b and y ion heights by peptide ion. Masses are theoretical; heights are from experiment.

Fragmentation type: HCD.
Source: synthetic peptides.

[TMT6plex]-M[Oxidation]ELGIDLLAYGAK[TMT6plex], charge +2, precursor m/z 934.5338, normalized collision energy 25
376.276 Th / 63 y1
377.206 Th / 24 b1
447.313 Th / 14 y2
504.334 Th / 69 y3
506.248 Th / 24 b2
619.332 Th / 54 b3
667.398 Th / 56 y4
676.354 Th / 11 b4
738.435 Th / 58 y5
789.438 Th / 30 b5
851.519 Th / 33 y6
904.465 Th / 77 b6
964.603 Th / 100 y7
1017.549 Th / 28 b7
1079.630 Th / 45 y8
1130.633 Th / 44 b8
1192.714 Th / 11 y9
1201.670 Th / 37 b9
1249.735 Th / 53 y10
1362.819 Th / 26 y11
1364.733 Th / 22 b10
1421.755 Th / 12 b11
1491.862 Th / 26 y12
1492.792 Th / 31 b12

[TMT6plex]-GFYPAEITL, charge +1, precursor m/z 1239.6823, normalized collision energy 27
287.192 Th / 4 b1
434.260 Th / 23 b2
597.323 Th / 100 b3
643.366 Th / 19 y6
694.376 Th / 4 b4
765.413 Th / 20 b5
806.429 Th / 8 y7
894.456 Th / 73 b6
1007.540 Th / 63 b7
1108.588 Th / 27 b8

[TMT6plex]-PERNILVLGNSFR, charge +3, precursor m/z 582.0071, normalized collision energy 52
175.119 Th / 100 y1
306.687 Th / 44 b3++
322.187 Th / 14 y2
363.708 Th / 47 b4++
409.219 Th / 12 y3
420.250 Th / 24 b5++
456.266 Th / 39 b2
476.793 Th / 39 b6++
523.262 Th / 4 y4
526.327 Th / 10 b7++
580.284 Th / 22 y5
611.379 Th / 4 b9++
612.367 Th / 4 b3
693.368 Th / 20 y6
726.410 Th / 6 b4
792.436 Th / 16 y7
839.494 Th / 7 b5
905.520 Th / 12 y8
952.578 Th / 7 b6

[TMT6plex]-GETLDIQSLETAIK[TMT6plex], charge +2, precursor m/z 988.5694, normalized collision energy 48
287.192 Th / 18 b1
376.276 Th / 36 y1
416.234 Th / 42 b2
489.360 Th / 11 y2
517.282 Th / 30 b3
560.397 Th / 7 y3
630.366 Th / 13 b4
661.445 Th / 6 y4
745.393 Th / 100 b5
790.487 Th / 2 y5
858.477 Th / 12 b6
903.571 Th / 1 y6
986.536 Th / 8 b7
1073.568 Th / 4 b8

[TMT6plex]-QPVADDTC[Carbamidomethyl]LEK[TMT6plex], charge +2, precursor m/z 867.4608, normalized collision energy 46
358.229 Th / 100 b1
376.276 Th / 41 y1
455.282 Th / 15 b2
505.318 Th / 20 y2
554.350 Th / 13 b3
618.402 Th / 11 y3
625.387 Th / 4 b4
740.414 Th / 6 b5
778.433 Th / 6 y4
855.441 Th / 7 b6
879.481 Th / 7 y5
956.489 Th / 1 b7
994.508 Th / 3 y6
1109.535 Th / 1 y7
1180.572 Th / 2 y8
1376.693 Th / 1 y10

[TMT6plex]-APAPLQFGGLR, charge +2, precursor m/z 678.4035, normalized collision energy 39
175.119 Th / 28 y1
288.203 Th / 2 y2
301.207 Th / 100 b1
345.224 Th / 3 y3
398.260 Th / 8 b2
402.246 Th / 7 y4
444.259 Th / 6 y8++
469.297 Th / 33 b3
479.777 Th / 2 y9++
528.303 Th / 1 y10++
549.314 Th / 8 y5
566.350 Th / 1 b4
677.373 Th / 7 y6
679.434 Th / 13 b5
790.457 Th / 3 y7
807.493 Th / 8 b6
887.510 Th / 16 y8
954.561 Th / 1 b7
958.547 Th / 4 y9
1011.582 Th / 1 b8
1055.600 Th / 52 y10
1068.604 Th / 2 b9

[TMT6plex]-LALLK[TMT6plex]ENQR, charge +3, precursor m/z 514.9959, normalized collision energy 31
175.119 Th / 60 y1
303.178 Th / 6 y2
343.254 Th / 27 b1
414.291 Th / 24 b2
417.220 Th / 45 y3
452.264 Th / 5 y5++
499.362 Th / 82 b5++
508.806 Th / 10 y6++
527.375 Th / 39 b3
546.263 Th / 7 y4
563.884 Th / 100 b6++
565.348 Th / 13 y7++
600.867 Th / 63 y8++
620.905 Th / 52 b7++
640.460 Th / 9 b4
684.934 Th / 68 b8++
903.521 Th / 3 y5
1016.605 Th / 3 y6

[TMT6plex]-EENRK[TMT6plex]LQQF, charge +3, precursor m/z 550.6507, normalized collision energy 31
166.086 Th / 15 y1
359.213 Th / 8 b1
379.703 Th / 8 b4++
488.255 Th / 54 b2
581.848 Th / 100 y7++
646.370 Th / 23 y8++
678.904 Th / 8 b7++

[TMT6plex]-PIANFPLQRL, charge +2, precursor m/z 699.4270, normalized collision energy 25
288.203 Th / 7 y2
440.307 Th / 28 b2
511.344 Th / 27 b3
625.387 Th / 26 b4
626.398 Th / 40 y5
633.880 Th / 100 b9++
772.456 Th / 53 b5
773.467 Th / 33 y6
887.510 Th / 29 y7
958.547 Th / 28 y8
982.592 Th / 17 b7

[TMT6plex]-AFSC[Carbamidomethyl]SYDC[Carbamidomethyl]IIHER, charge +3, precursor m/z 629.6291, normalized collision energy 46
175.119 Th / 75 y1
221.114 Th / 17 y3++
277.656 Th / 2 y4++
301.207 Th / 100 b1
304.162 Th / 33 y2
334.198 Th / 1 y5++
441.220 Th / 47 y3
448.276 Th / 87 b2
535.308 Th / 55 b3
554.305 Th / 41 y4
695.338 Th / 28 b4
782.370 Th / 19 b5
827.419 Th / 14 y6
942.446 Th / 8 y7
945.434 Th / 1 b6
1060.461 Th / 10 b7
1105.510 Th / 1 y8
1220.491 Th / 1 b8